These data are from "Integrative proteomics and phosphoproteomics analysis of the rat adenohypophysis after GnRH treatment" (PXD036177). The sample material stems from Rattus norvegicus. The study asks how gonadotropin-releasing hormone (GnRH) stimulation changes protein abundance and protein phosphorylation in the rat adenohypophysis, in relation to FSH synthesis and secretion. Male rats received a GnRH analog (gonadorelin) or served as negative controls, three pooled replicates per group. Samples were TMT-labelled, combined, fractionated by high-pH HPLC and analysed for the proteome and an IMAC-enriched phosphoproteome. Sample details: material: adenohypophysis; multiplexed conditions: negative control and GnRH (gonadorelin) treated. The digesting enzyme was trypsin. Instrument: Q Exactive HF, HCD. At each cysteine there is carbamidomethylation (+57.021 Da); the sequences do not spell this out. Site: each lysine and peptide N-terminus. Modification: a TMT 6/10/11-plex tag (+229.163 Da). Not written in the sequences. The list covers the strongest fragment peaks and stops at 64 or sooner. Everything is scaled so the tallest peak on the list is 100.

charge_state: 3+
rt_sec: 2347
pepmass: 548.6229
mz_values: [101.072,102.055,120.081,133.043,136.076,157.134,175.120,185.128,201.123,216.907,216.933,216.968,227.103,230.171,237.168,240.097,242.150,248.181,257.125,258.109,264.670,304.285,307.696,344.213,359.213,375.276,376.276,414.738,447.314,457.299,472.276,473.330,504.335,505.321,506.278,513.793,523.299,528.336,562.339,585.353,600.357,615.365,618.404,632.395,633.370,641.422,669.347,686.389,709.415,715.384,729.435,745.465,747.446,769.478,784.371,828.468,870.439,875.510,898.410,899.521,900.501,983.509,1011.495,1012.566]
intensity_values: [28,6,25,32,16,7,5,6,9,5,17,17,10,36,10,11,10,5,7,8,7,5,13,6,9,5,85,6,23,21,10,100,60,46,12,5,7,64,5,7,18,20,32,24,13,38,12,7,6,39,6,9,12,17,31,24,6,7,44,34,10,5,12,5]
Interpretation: EFYDNLCPK
Est. probability: 0.99
Also possible: -
Monoisotopic mass: 1642.8431 Da
Mass error: +2.3 ppm
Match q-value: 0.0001
Source protein: Active breakpoint cluster region-related protein (Abr, A0A0G2JTR4)
Organism: Rattus norvegicus
Ions assigned:
y1 376.276
y2 473.330
y2^2 237.168
y3 633.370
b1 359.213
b2 506.278
b3 669.347
b4 784.371
b5 898.410
b6 1011.495
a6 983.509
immonium E 102.055
immonium F 120.081
immonium C(cam) 133.043
immonium Y 136.076
cleaved tag 230.171